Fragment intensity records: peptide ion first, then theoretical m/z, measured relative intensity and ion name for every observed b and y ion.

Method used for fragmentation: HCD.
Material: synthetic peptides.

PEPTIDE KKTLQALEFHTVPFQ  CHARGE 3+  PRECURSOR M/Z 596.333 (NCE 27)
129.102 3 (b2^2)
147.076 100 (y1)
257.197 3 (b2)
294.145 12 (y2)
391.198 25 (y3)
392.258 1 (b7^2)
598.843 5 (b10^2)
649.367 13 (b11^2)
670.425 2 (b6)
698.901 43 (b12^2)
747.427 9 (b13^2)
820.962 29 (b14^2)
912.551 1 (b8)
1396.795 1 (b12)

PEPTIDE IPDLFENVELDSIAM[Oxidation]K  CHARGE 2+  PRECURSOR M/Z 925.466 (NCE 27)
147.113 6 (y1)
211.144 6 (b2)
294.148 17 (y2)
326.171 39 (b3)
365.185 27 (y3)
439.255 21 (b4)
478.269 6 (y4)
565.301 22 (y5)
586.324 14 (b5)
680.328 16 (y6)
715.366 18 (b6)
762.884 3 (y13^2)
793.412 14 (y7)
829.409 9 (b7)
868.924 100 (y15^2)
922.455 42 (y8)
928.477 15 (b8)
1021.523 16 (y9)
1057.520 13 (b9)
1135.566 26 (y10)
1170.604 6 (b10)
1264.609 32 (y11)
1285.631 12 (b11)
1372.663 5 (b12)
1411.677 31 (y12)
1485.747 3 (b13)
1524.761 7 (y13)
1556.784 3 (b14)
1639.788 10 (y14)
1736.841 2 (y15)

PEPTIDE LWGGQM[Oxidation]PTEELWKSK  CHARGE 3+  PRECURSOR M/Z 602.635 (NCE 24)
234.145 2 (y2)
300.171 22 (b2)
362.240 2 (y3)
542.272 1 (b5)
548.319 2 (y4)
632.816 3 (y10^2)
725.356 4 (y12^2)
753.867 100 (y13^2)
790.446 2 (y6)
846.906 19 (y14^2)
919.488 1 (y7)
1117.589 5 (y9)

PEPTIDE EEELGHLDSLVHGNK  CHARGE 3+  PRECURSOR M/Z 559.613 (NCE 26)
147.113 5 (y1)
228.122 19 (y4^2)
259.092 16 (b2)
277.656 5 (y5^2)
318.177 24 (y3)
334.198 8 (y6^2)
377.714 26 (y7^2)
435.227 5 (y8^2)
455.236 47 (y4)
491.769 11 (y9^2)
560.299 65 (y10^2)
588.810 100 (y11^2)
645.352 53 (y12^2)
667.389 3 (y6)
709.873 61 (y13^2)
754.421 11 (y7)
765.863 19 (b14^2)
774.394 15 (y14^2)
869.448 13 (y8)
982.532 8 (y9)